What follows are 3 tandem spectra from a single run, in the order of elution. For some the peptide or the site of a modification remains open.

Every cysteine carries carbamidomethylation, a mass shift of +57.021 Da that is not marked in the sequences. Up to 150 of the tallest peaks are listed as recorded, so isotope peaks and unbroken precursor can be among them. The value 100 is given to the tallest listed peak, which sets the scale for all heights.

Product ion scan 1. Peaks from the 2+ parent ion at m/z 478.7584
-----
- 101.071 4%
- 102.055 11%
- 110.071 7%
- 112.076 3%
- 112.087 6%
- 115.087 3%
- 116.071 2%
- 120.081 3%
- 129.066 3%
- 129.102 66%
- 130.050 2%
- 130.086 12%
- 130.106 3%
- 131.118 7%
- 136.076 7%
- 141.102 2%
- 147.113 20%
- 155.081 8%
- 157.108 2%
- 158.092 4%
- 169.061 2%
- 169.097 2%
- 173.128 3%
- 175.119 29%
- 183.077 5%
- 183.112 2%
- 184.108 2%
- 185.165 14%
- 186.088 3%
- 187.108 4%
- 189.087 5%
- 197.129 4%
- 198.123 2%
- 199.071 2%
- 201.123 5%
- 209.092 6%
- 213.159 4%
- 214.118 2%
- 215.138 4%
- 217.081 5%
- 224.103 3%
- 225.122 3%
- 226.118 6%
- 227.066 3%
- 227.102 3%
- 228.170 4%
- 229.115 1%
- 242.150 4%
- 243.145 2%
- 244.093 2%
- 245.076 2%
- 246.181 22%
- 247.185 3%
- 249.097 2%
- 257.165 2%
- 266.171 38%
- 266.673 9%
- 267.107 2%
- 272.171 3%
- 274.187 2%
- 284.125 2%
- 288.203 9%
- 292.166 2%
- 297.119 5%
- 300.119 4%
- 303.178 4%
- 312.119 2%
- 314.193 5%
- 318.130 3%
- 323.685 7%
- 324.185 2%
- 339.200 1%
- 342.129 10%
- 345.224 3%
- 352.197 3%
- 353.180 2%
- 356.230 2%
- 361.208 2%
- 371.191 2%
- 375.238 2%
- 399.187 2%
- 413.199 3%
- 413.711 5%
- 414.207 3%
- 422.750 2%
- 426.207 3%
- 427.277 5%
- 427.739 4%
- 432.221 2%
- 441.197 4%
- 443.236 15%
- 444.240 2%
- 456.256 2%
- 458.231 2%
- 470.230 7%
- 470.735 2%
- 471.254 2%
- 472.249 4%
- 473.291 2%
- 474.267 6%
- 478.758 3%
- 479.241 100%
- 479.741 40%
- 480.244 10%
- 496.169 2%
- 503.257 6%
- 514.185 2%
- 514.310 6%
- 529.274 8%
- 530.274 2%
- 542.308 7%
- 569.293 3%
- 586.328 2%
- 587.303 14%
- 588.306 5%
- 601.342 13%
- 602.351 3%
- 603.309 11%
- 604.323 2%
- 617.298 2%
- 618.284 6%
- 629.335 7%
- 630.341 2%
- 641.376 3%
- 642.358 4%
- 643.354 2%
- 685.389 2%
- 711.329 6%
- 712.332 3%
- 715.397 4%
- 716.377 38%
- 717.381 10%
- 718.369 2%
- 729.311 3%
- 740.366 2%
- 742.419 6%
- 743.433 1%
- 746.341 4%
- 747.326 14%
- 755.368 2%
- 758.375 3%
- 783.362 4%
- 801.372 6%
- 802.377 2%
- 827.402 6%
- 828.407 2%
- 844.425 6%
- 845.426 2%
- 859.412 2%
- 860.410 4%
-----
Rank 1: KQPEEGLR
Conf.: likely
Fragment ions:
101.07,immonium Q
102.06,immonium E
112.09,immonium R-17
157.11,y1-18
158.09,y1-17
175.12,y1
288.20,y2
345.22,y3
456.26,y4-18
474.27,y4
478.76,precursor(2+)
603.31,y5

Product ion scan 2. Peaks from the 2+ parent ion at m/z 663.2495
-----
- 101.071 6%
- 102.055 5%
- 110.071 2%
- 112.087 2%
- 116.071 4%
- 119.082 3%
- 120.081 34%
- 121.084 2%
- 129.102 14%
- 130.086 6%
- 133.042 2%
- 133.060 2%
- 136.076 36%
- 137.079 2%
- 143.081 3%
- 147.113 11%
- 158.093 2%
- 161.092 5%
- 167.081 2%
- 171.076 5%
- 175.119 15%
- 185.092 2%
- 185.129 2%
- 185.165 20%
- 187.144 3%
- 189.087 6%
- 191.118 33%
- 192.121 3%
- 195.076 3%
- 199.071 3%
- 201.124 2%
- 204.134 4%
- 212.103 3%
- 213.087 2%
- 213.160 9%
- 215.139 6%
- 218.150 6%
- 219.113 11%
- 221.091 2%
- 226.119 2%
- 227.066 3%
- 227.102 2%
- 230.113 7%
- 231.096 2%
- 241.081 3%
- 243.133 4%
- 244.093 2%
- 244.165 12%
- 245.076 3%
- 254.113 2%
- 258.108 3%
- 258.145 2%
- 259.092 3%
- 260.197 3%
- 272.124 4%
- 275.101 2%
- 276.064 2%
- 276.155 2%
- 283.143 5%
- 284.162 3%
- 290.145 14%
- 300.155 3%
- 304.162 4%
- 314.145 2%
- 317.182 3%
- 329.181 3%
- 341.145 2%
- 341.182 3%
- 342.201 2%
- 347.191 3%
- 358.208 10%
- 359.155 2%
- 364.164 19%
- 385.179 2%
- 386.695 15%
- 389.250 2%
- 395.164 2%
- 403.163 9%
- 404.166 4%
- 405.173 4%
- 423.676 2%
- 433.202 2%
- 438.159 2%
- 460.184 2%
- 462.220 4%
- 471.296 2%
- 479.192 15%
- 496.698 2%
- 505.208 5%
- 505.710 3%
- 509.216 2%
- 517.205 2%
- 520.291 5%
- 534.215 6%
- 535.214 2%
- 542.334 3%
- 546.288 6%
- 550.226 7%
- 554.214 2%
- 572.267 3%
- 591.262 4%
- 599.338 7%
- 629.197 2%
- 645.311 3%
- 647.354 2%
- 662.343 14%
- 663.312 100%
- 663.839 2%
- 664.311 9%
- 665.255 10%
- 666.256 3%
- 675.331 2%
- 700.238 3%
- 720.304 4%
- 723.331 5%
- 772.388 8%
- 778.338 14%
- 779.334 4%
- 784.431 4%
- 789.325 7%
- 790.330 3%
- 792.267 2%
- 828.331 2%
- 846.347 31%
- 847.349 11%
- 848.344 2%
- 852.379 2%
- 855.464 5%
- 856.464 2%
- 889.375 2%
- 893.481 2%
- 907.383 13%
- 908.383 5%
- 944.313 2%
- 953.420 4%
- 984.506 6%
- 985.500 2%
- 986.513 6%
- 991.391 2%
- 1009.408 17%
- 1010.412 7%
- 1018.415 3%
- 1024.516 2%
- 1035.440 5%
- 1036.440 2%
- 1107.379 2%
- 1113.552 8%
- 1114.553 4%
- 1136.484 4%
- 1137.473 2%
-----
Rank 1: no confident match
Several fragments fit a peptide of similar m/z: VLEEANQAINPK, charge 2, m/z 663.36; its peaks: y1 147.11, b2 213.16, y2 244.17, b3 342.20, y3 358.21, y4 471.30, y5 542.33, y7 784.43, y8 855.46, y9 984.51, y10 1113.55

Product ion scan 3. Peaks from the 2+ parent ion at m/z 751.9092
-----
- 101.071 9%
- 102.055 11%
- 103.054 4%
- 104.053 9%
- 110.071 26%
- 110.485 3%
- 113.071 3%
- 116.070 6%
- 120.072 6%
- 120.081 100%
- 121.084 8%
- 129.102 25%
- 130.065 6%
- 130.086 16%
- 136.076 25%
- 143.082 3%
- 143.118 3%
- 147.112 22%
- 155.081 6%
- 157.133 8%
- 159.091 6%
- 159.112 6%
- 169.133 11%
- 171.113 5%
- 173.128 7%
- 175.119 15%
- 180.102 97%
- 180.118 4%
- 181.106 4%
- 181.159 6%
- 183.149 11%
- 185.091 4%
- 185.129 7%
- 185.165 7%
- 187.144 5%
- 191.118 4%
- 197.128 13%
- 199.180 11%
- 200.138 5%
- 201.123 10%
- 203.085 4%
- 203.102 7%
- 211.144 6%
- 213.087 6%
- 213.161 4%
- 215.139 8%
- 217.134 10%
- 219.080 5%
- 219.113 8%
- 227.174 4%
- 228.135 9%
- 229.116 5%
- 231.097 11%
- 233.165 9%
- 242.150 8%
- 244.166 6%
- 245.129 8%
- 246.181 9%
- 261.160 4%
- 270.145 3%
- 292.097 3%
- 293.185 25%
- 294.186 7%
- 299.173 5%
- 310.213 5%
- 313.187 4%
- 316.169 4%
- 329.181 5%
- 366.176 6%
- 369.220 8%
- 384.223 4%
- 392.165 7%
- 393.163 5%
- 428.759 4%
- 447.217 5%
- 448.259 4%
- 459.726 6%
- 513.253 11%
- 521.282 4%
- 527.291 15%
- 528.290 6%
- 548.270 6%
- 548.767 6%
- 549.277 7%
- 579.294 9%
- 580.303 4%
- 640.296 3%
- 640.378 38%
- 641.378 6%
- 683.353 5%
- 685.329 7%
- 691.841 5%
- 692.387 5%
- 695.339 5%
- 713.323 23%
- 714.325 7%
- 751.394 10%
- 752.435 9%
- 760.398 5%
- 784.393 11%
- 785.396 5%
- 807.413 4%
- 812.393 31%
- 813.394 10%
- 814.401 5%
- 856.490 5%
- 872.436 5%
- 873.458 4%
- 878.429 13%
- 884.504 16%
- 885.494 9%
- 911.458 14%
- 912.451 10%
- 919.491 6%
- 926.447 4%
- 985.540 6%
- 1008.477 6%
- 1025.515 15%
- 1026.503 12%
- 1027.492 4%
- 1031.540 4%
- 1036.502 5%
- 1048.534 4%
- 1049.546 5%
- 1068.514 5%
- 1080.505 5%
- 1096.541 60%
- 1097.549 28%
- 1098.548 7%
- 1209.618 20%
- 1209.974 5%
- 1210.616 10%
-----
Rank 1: no confident match

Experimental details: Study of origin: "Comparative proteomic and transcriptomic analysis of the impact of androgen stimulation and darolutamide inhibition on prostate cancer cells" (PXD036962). Species: Homo sapiens. The sample: strain: VCaP; material: prostate cancer cell line. Proteins were cut into peptides with trypsin. Instrument and fragmentation method: Q Exactive Plus, HCD.